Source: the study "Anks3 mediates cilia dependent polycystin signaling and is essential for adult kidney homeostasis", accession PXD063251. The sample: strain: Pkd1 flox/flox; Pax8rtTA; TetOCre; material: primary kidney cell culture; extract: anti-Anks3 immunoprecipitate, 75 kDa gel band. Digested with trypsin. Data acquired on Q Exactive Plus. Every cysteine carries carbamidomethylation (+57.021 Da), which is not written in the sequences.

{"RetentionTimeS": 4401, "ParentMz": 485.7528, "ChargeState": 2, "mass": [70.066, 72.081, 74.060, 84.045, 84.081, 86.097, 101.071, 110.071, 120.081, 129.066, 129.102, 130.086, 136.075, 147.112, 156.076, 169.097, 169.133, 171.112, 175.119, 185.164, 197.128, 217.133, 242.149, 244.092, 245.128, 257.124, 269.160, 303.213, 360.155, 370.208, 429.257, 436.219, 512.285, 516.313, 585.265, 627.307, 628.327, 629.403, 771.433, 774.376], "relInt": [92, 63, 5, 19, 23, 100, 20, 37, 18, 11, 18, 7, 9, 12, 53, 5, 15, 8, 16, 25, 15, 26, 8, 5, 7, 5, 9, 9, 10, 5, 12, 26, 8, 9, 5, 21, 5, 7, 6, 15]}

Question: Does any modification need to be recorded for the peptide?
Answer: None to report.

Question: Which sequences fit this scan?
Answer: VPFDAATLH [99%]

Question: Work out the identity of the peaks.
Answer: 156.08 y1, 269.16 y2, 370.21 y3, 512.29 y5, 627.31 y6, 774.38 y7, 436.22 y8(2+), 197.13 b2, 169.13 a2, 217.13 internal PF-28, 245.13 internal PF, 360.16 internal PFD, 70.07 P immonium, 72.08 V immonium, 74.06 T immonium, 86.10 L/I immonium, 110.07 H immonium, 120.08 F immonium

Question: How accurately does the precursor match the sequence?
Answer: Error -1.0 ppm vs. calculated m/z 485.7533.

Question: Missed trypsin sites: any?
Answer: It has none.

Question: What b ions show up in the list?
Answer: b2.